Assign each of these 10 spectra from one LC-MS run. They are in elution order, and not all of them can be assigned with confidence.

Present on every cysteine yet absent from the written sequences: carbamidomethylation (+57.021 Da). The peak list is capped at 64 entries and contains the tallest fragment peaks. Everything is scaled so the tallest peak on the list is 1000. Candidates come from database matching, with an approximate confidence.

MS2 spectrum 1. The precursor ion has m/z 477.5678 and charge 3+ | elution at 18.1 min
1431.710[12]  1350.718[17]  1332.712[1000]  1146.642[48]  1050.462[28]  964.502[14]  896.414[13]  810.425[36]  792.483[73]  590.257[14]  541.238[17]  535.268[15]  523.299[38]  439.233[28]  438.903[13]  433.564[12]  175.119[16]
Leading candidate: GES(ph)RELRPGPPR
Conf.: 90%
Labelled peaks: y7 = 792.483; y10-H3PO4 = 1146.642; y5 = 523.299; b7-H3PO4 = 810.425; b5-H3PO4 = 541.238; y1 = 175.119; b9-H3PO4 = 964.502

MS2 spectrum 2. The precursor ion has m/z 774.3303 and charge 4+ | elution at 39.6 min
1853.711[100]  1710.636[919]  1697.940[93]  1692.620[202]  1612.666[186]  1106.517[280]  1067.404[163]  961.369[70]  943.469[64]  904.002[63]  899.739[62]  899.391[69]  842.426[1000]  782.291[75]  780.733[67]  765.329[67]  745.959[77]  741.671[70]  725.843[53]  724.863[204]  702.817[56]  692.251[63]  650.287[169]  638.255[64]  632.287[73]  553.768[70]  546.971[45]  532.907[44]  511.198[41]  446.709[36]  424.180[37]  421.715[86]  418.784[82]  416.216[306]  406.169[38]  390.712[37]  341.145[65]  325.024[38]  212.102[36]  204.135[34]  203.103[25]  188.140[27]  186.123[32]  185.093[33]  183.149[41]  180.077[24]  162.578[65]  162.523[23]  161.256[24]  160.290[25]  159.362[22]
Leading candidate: TEEGHT(ph)PNHEGGGPTEPNETTPLTDPDGK
Conf.: 60%
Competing matches: T(ph)EEGHTPNHEGGGPTEPNETTPLTDPDGK, 30%
Labelled peaks, taking the likeliest candidate: y8 = 842.426; b16 = 1710.636; y4 = 416.216; b16-H2O = 1692.620; b16-H3PO4 = 1612.666; b20-H2O(2+) = 1067.404; y8(2+) = 421.715; b15-H2O(2+) = 782.291; y6 = 632.287; b18(2+) = 961.369; internal EPN = 341.145; y9 = 943.469; b13(2+) = 692.251; internal PN = 212.102; y2 = 204.135; y2-H2O = 186.123; a2 = 203.103

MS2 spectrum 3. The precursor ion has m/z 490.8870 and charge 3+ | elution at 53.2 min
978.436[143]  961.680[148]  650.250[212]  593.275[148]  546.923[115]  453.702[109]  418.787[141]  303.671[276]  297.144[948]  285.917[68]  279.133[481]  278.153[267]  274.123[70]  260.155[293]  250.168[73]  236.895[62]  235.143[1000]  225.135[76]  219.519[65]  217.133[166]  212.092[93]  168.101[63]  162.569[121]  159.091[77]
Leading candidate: QIRS(ph)PSEWEMK
Conf.: 80%
Competing matches: QIRSPS(ph)EWEMK, 10%
Labelled peaks, taking the likeliest candidate: y4(2+) = 297.144; y2 = 278.153; y4 = 593.275; y7(2+) = 453.702; W immonium = 159.091; b4-H2O(2+) = 274.123

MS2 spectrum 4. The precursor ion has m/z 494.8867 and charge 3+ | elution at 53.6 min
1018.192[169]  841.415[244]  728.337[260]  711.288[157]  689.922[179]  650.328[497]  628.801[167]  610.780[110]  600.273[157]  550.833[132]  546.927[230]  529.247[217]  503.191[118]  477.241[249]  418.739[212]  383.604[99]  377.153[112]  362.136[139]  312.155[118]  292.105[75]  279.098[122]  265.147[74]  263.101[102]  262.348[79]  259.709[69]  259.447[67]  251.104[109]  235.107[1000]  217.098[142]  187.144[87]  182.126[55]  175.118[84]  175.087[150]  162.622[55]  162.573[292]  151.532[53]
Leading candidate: DFYDTLQDSHNK
Conf.: 90%
Labelled peaks: a2 = 235.107; y6 = 728.337; y7 = 841.415; y9(2+) = 529.247; y5 = 600.273; y10(2+) = 610.780; b2 = 263.101

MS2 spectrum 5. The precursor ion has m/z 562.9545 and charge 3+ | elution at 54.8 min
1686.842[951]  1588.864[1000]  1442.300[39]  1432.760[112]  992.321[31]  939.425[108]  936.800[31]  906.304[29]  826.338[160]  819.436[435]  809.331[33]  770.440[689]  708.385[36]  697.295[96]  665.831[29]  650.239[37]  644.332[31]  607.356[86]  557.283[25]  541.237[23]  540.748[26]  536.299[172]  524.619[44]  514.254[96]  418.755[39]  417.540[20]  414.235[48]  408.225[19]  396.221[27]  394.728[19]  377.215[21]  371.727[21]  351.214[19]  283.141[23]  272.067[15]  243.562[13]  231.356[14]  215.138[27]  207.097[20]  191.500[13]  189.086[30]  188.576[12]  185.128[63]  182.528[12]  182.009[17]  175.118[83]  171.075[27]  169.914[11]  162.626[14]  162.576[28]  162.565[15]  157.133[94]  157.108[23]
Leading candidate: RPPRPPS(ph)PDFTAIR
Conf.: 90%
Labelled peaks: prec = 1686.842; b7-H3PO4 = 770.440; y7 = 819.436; y13-H3PO4 = 1432.760; y5 = 607.356; y1 = 175.118; b9(2+) = 540.748; prec-NH3(3+) = 557.283; y1-H2O = 157.108; b3 = 351.214

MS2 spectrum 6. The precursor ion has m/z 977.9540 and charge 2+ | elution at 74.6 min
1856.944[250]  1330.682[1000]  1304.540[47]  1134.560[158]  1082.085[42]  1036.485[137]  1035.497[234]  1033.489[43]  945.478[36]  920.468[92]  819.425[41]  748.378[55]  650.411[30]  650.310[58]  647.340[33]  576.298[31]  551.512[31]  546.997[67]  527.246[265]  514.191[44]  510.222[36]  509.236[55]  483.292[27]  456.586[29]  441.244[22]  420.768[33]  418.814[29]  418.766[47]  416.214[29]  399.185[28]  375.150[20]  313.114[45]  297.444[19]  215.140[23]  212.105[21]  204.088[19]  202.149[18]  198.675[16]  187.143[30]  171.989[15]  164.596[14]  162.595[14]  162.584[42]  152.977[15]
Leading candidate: TLS(ph)DQPVVDTATATEQAK
Conf.: 95%
Labelled peaks: y13 = 1330.682; b5-H3PO4 = 527.246; y10 = 1035.497; y11 = 1134.560; y9 = 920.468; y7 = 748.378; y10-H2O(2+) = 509.236; y8 = 819.425; y6 = 647.340; y5 = 576.298; a2 = 187.143; b4-H3PO4 = 399.185; b2 = 215.140

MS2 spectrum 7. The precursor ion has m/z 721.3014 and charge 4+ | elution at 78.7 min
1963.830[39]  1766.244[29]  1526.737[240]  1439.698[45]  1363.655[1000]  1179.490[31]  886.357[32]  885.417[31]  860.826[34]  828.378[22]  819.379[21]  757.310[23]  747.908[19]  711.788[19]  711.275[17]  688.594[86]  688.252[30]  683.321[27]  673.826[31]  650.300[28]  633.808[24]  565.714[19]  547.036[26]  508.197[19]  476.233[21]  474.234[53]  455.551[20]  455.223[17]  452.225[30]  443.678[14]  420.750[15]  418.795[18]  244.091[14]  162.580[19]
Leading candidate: DTERGS(ph)EEEDQYPSLDRDLDYNR
Conf.: 60%
Competing matches: DT(ph)ERGSEEEDQYPSLDRDLDYNR, 30%
Labelled peaks, taking the likeliest candidate: y11 = 1363.655; y12 = 1526.737; b8-H3PO4 = 886.357; y14(2+) = 885.417; y11-NH3(2+) = 673.826; y3 = 452.225; y10(2+) = 633.808; b7-H3PO4 = 757.310; y7(2+) = 476.233; y13-NH3(2+) = 819.379; b10-H3PO4(2+) = 565.714; b9-H3PO4(2+) = 508.197; b12-H3PO4(2+) = 711.275; y11(3+) = 455.223; b8-H3PO4(2+) = 443.678; internal DQ = 244.091

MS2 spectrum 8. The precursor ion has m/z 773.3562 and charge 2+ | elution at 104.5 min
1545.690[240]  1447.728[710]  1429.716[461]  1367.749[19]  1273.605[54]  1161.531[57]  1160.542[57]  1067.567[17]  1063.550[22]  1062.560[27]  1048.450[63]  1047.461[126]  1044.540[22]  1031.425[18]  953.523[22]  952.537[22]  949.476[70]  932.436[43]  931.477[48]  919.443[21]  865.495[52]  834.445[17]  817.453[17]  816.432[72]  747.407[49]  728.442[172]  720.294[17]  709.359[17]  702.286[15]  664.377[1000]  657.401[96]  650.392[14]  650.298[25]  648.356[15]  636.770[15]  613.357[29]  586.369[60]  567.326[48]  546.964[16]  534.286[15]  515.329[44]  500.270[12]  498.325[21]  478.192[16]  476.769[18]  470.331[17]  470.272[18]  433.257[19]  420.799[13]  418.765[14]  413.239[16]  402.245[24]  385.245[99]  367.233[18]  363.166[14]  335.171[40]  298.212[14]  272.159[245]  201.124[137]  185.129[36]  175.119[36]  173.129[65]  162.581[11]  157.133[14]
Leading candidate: (pyro)-QS(ph)SLDSHAAALLNR
Conf.: 45%
Competing matches: (pyro)-QSS(ph)LDSHAAALLNR, 45%
Labelled peaks, taking the likeliest candidate: y7 = 728.442; y6 = 657.401; y5 = 586.369; b13-H3PO4 = 1273.605; y8 = 865.495; y4 = 515.329; y1 = 175.119; y3 = 402.245; y9 = 952.537; y8(2+) = 433.257; y9(2+) = 476.769; y10 = 1067.567; b7-H3PO4 = 720.294; y10(2+) = 534.286

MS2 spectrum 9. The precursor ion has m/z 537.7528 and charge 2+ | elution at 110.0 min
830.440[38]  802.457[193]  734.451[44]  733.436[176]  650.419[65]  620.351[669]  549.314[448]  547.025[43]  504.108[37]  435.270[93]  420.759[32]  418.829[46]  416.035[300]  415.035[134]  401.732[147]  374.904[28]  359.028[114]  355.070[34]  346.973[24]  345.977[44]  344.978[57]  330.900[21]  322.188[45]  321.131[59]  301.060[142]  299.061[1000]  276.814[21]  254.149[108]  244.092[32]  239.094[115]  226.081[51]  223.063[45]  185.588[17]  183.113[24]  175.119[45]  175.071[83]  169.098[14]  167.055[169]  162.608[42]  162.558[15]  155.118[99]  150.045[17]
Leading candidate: SSS(ph)LANLFR
Conf.: 99%
Labelled peaks: y5 = 620.351; y4 = 549.314; y7-H3PO4 = 802.457; y6 = 733.436; y7-H3PO4(2+) = 401.732; y3 = 435.270; b2 = 175.071; y2 = 322.188; y1 = 175.119; b3-H3PO4 = 244.092

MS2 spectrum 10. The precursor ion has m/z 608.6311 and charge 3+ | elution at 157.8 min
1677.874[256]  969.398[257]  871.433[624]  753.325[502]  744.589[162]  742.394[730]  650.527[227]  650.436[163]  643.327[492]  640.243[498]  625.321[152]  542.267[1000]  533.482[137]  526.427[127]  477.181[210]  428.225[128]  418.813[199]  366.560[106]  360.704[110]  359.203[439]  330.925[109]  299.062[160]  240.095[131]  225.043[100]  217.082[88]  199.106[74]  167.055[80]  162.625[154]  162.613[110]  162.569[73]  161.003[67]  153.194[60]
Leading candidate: TGLEELVLSEINS(ph)PSR
Conf.: 90%
Labelled peaks: y5-H3PO4 = 542.267; b7 = 742.394; y6 = 753.325; y5 = 640.243; b6 = 643.327; y3 = 359.203; y8 = 969.398; b6-H2O = 625.321; y4-H3PO4 = 428.225; internal SE = 217.082

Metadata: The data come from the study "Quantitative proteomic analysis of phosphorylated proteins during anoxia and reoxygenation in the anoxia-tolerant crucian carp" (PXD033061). In terms of species, the sample is from Carassius carassius. The study asks how protein phosphorylation in the brain and liver of the anoxia-tolerant crucian carp changes during anoxia and reoxygenation. Fish were kept 5 days in normoxia, 5 days in anoxia, or 5 days in anoxia followed by 1 day of reoxygenation, and phosphopeptides were quantified label-free. This deposit holds only brain runs. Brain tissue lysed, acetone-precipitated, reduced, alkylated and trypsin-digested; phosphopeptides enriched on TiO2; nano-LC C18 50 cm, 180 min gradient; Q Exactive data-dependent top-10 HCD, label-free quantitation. Recorded for this sample: material: brain; extract: phosphopeptides (TiO2 enrichment). The proteins were cleaved with trypsin. The experiment used Q Exactive as its mass spectrometer.